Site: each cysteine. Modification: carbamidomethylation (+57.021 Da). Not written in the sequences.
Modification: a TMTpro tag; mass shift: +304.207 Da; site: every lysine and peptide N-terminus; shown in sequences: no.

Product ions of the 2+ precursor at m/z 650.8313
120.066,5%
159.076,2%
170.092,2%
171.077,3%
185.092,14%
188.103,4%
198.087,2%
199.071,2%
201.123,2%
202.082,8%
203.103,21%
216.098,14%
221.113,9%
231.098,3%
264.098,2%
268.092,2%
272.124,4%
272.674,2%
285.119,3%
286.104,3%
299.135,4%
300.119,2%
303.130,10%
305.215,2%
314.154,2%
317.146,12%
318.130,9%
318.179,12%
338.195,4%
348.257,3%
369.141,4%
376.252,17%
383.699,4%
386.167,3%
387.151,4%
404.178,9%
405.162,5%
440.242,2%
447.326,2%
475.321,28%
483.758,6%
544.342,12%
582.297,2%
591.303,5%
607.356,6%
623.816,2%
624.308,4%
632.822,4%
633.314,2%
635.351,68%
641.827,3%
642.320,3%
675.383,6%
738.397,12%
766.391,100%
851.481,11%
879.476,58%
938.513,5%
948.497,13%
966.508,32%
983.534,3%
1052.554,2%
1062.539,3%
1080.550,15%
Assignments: 120.07 is y1, 188.10 is int(NT-CO), 198.09 is int(NT-H2O), 201.12 is int(LS), 202.08 is int(SN), 203.10 is y2-H2O, 216.10 is int(NT), 221.11 is y2, 285.12 is int(SNT-H2O), 303.13 is int(SNT), 305.22 is intact tag, 317.15 is y3-H2O, 318.13 is y3-NH3, 348.26 is a1, 376.25 is b1, 404.18 is y4-H2O, 405.16 is y4-NH3, 447.33 is a2, 475.32 is b2, 607.36 is a3, 635.35 is b3, 641.83 is precursor-H2O++, 642.32 is precursor-NH3++, 738.40 is a4, 766.39 is b4, 851.48 is a5, 879.48 is b5, 938.51 is a6, 948.50 is b6-H2O, 966.51 is b6, 1052.55 is a7, 1062.54 is b7-H2O, 1080.55 is b7
Interpretation: AVCMLSNTT (99%)
Molecular formula: C47[13C]7H94N12[15N]2O18S2
Calculated mass: 1299.6487 Da
Precursor mass error: -0.5 ppm
Explained intensity: 80%
Bonds covered: 8 of 8
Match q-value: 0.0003
Neutral mass: 1299.648 Da
Order taken from the database: none

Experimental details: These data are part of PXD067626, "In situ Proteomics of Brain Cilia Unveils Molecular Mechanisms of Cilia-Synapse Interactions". The specimen is from Mus musculus. Recorded for this sample: extract: streptavidin-enriched biotinylated proteins; fraction: fraction 6. Digestion enzyme: trypsin. Fragmentation used: HCD.